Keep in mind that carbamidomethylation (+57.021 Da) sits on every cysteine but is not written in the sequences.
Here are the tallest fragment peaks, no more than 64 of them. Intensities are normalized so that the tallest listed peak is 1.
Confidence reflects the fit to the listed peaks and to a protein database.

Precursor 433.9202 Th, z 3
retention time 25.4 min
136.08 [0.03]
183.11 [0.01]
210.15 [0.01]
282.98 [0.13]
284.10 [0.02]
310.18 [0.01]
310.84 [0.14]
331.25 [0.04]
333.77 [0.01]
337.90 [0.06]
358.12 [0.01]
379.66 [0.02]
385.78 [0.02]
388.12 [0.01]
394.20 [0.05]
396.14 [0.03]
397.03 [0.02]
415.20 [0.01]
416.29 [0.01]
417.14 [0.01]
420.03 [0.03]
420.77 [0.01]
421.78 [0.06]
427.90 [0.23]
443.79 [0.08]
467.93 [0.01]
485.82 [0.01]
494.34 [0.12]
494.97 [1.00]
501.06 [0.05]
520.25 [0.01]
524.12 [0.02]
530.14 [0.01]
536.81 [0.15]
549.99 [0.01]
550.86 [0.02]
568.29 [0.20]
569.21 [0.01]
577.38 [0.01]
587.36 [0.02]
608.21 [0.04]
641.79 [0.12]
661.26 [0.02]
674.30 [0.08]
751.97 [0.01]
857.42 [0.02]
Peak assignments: y5 (587.36); y6 (674.30); y6(2+) (337.90); y7(2+) (394.20); y8(2+) (443.79); y10(2+) (536.81); b4-H2O (396.14); b11-H2O(2+) (568.29); prec-H2O(3+) (427.90)
Candidates, best first:
1) QVADVISGLNRK (confident, 99%)
Mods: none | Molecular formula: C55H98N18O18 | Precursor mass error: +6.2 ppm | Backbone bonds with an ion: 5 of 11 | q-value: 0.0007 | Source protein: NADPH-dependent 2,4-dienoyl-CoA reductase/sulfur reductase-like enzyme (C8U37_10398, A0A2T5IPG5) | Species: Trichococcus patagoniensis | Neutral mass: 1298.739 Da

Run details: The analysed material came from Trichococcus patagoniensis. Proteolysis was carried out with trypsin. Acquisition details: instrument LTQ Orbitrap, fragmentation CID. The fragment scans are low resolution (about ±0.5 m/z).